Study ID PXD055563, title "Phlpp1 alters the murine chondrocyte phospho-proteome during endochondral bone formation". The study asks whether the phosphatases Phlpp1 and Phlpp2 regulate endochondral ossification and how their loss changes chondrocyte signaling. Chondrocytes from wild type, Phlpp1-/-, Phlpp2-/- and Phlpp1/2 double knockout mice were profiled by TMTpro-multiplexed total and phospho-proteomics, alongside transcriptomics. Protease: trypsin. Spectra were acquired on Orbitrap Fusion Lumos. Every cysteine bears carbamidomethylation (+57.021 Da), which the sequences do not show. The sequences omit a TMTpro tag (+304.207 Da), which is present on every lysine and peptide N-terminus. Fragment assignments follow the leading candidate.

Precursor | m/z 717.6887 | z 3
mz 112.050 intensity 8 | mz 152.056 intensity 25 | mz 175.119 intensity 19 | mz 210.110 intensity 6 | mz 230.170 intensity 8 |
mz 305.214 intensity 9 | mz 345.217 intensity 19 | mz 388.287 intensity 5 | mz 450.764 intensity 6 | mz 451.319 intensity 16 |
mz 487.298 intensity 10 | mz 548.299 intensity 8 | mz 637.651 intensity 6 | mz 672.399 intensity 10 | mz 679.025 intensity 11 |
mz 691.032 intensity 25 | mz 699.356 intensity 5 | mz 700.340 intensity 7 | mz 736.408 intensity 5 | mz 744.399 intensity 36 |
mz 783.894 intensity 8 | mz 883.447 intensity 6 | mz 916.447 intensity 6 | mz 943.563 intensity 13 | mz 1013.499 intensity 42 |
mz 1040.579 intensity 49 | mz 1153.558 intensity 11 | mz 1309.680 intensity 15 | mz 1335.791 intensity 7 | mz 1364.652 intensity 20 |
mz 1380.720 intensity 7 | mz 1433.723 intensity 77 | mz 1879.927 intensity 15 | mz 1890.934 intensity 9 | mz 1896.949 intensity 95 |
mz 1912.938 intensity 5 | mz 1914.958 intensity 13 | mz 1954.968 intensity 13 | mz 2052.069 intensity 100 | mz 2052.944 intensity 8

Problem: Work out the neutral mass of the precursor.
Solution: The m/z less the proton mass (1.00728), all multiplied by 3, is 2150.044 Da.

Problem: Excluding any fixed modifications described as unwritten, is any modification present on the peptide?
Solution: Yes, the peptide bears phosphorylation on S7.

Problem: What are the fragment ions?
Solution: {"y(1) +R": 175.119, "y(4) +QAI": 487.298, "y(7) +AGE": 744.399, "y(9) +GD": 916.447, "y(10) +P": 1013.499, "b(3)^2 +LRD": 345.217, "b(5)^2 +PN": 450.764, "y(12)-H3PO4": 1153.558, "y(14)-H3PO4": 1364.652, "b(3)-NH3": 672.399, "b(7)-H3PO4": 1040.579, "b(10)-H3PO4": 1309.680, "b(11)-H3PO4": 1380.720, "b(13)-H3PO4^2": 783.894, "b(15)-H3PO4^2": 883.447, "whole tag": 305.214}

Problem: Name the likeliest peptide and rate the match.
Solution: LRDPNAS[Phospho]PGDAGEQAIR (prob. 0.99)

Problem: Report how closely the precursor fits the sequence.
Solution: Theoretical m/z = 717.6887, thus error = 0.0 ppm.